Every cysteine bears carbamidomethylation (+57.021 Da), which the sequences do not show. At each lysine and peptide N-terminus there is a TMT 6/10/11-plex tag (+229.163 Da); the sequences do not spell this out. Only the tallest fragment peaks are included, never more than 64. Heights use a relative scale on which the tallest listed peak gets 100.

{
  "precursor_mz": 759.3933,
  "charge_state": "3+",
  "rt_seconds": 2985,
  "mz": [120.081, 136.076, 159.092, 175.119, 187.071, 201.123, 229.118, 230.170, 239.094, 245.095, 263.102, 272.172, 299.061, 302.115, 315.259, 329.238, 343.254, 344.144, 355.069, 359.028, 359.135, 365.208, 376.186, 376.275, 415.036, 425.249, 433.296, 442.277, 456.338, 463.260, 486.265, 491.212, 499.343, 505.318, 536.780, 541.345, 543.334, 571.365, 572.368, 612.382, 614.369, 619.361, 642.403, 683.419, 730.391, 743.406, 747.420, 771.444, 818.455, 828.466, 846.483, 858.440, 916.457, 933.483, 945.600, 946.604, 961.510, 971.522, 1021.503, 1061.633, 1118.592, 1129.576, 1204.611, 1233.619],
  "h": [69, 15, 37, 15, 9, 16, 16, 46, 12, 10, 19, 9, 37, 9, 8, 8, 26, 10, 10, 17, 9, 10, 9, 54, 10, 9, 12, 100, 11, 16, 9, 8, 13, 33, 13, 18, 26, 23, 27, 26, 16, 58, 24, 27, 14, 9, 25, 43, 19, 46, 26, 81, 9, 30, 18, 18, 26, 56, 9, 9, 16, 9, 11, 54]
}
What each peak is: y1 +R 175.12, y4 +PLG 442.28, y5 +V 541.35, y6 +A 612.38, y7 +A 683.42, y8 +Y 846.48, y9 +D 961.51, y11 +GW 1204.61, b1 +V 329.24, b3 +VD 543.33, b4 +V 642.40, b5 +E 771.44, b6 +G 828.47, b9 +PM[Oxidation]G 1129.58, y4-NH3 425.25, int. GPM[Oxidation] 302.12, int. DVE 344.14, int. GWD 359.14, imm. Y 136.08, imm. W 159.09, whole tag 230.17
Best match: VVDVEGPM[Oxidation]GWDYAAVPLGR - confident, 99%
Modified residues: oxidation on M8
Chemical formula: C100[13C]4H159N24[15N]O30S
Calculated mass: 2275.1510 Da
Mass error: +3.1 ppm
Matched intensity: 36%
Bond coverage: 14 of 18
Protein match: Bacteriocin (DQK91_03030, A0A6P1ZMJ8)
Taxon: Oceanidesulfovibrio marinus
Observed mass: 2275.158 Da

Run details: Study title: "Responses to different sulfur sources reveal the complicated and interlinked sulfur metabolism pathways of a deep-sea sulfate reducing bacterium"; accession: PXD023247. Source organism: Oceanidesulfovibrio marinus. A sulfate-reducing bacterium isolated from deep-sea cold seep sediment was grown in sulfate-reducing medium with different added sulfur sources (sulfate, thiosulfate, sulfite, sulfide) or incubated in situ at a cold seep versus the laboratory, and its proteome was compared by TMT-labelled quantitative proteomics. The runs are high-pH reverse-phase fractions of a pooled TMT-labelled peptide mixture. The sample: run type: fraction series; strain: CS1; material: cells. Cleavage enzyme: trypsin. The mass spectrometer used was Q Exactive Plus, with HCD as the fragmentation method.